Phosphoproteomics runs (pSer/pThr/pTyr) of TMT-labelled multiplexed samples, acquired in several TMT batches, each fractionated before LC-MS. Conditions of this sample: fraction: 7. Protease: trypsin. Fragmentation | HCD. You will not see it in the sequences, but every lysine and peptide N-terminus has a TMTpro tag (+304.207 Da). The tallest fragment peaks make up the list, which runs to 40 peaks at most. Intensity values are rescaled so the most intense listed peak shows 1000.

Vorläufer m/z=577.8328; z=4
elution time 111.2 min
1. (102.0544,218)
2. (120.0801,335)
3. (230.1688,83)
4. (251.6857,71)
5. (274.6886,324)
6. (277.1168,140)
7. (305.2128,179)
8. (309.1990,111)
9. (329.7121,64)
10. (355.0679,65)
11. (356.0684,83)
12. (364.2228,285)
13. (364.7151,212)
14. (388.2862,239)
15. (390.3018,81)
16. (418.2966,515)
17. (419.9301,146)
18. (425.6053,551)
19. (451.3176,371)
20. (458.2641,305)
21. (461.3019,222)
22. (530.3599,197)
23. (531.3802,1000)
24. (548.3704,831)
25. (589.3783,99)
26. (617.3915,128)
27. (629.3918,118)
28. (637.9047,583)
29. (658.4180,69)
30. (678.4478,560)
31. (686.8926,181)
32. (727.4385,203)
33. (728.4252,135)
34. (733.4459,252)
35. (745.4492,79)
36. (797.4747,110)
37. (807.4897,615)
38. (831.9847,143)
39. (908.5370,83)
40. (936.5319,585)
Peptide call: LIFEEPKQS(ph)PK, firm
Chemical formula: C85[13C]21H174N17[15N]6O30P | Calculated mass: 2307.3061 Da | Error: -1.7 ppm | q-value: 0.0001 | Precursor neutral mass: 2307.302 Da
Fragment assignments:
- b2, 531.3802
- y2, 548.3704
- b4, 807.4897
- b5, 936.5319
- y6-H3PO4++, 637.9047
- b3, 678.4478
- b1, 418.2966
- y1, 451.3176
- imm. F, 120.0801
- y2++, 274.6886
- y6+++, 458.2641
- b7++, 733.4459
- imm. E, 102.0544
- y2-H2O, 530.3599
- y6++, 686.8926
- whole tag, 305.2128
- b9-H3PO4++, 831.9847
- int FE, 277.1168
- y3-H3PO4, 617.3915
- y3-H3PO4++, 309.1990
- b8++, 797.4747
- y5-H3PO4++, 589.3783
- a5, 908.5370
- a1, 390.3018
- y4-H3PO4, 745.4492
- int PKQ, 658.4180